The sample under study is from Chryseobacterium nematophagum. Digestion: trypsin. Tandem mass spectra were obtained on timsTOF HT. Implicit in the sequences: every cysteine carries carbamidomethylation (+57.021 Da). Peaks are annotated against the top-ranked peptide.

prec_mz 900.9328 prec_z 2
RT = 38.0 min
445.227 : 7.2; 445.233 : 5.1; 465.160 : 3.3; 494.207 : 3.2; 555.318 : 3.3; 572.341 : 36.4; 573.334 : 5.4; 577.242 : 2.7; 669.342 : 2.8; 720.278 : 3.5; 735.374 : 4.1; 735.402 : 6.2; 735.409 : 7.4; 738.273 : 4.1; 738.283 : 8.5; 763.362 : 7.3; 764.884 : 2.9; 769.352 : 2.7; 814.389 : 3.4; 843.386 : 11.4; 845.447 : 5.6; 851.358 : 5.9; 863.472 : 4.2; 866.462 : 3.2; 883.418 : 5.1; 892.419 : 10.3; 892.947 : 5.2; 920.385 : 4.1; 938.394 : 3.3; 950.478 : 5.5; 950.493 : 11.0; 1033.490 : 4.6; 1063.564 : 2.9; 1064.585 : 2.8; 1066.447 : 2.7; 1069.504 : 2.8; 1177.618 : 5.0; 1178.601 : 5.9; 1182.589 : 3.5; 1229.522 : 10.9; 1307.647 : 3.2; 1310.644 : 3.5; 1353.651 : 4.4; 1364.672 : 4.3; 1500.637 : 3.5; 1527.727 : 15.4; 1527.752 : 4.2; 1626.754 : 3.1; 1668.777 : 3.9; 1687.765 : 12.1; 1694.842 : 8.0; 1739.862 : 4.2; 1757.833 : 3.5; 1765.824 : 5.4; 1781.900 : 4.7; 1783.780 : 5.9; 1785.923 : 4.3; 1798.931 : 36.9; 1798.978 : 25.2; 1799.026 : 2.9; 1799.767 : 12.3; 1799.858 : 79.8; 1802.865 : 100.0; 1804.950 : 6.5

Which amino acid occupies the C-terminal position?
Lysine, written K.

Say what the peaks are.
572.341 y5
1527.727 y13
1687.765 y14
950.493 y8
1229.522 b10
892.419 p-NH3++
735.402 y6
1178.601 y10
851.358 b7
845.447 y7-H2O
1364.672 y12
863.472 y7
738.273 b6
920.385 b8-H2O
720.278 b6-H2O
938.394 b8
555.318 y5-NH3
465.160 internal YGED
1307.647 y11
494.207 b4
1063.564 y9
1066.447 b9

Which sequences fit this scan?
- ICYGEDLSQYPTNLK, probability 99%

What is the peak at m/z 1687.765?
The ion y14 accounts for m/z 1687.765: the last 14 residues (CYGEDLSQYPTNLK), charge 1+.

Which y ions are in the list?
y5, y6, y7, y8, y9, y10, y11, y12, y13 and y14.

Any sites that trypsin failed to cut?
Missed cleavages: none.